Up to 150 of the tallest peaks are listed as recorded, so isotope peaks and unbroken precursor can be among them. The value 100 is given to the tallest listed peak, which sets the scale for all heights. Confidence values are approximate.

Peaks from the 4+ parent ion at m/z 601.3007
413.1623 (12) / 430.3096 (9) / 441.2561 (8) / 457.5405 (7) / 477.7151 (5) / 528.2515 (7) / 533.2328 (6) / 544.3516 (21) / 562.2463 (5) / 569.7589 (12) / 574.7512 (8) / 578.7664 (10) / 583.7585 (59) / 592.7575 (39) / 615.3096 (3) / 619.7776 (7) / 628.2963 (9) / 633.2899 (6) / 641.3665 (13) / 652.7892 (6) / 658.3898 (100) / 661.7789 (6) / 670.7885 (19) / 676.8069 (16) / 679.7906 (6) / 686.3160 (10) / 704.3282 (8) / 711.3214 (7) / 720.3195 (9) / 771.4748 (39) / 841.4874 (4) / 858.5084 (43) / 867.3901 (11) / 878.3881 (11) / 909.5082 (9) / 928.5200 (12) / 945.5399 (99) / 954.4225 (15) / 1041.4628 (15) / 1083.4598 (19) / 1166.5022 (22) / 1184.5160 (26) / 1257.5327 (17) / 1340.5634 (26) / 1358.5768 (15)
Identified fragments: 430.31 y4, 544.35 y5 +N, 658.39 y6 +N, 771.47 y7 +L, 858.51 y8 +S, 945.54 y9 +S, 878.39 b8, 1041.46 b9 +Y, 1257.53 b11 +SE, 1358.58 b12 +T, 679.79 b12²⁺, 641.37 y6-NH3, 841.49 y8-NH3, 928.52 y9-NH3, 1340.56 b12-H2O, 670.79 b12-H2O²⁺, 720.32 b13-H2O²⁺, 704.33 PDAEKY internal
Potential peptides:
1. SSPDAEKYYSETVSSLNNVLAK (90%)
Modifications: none
Molecular formula: C104H164N26O39
Calculated mass: 2401.1649 Da
Error: +3.7 ppm
Order not shown by the fragments: S1-Y8, S10-E11, V19-K22

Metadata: Sampled organism(s): Arabidopsis thaliana. Conditions of this sample: strain: Col-0; time: 2.5 weeks growth; medium: soil, 16 hour photoperiod. Protease: trypsin. Instrument used: Q Exactive.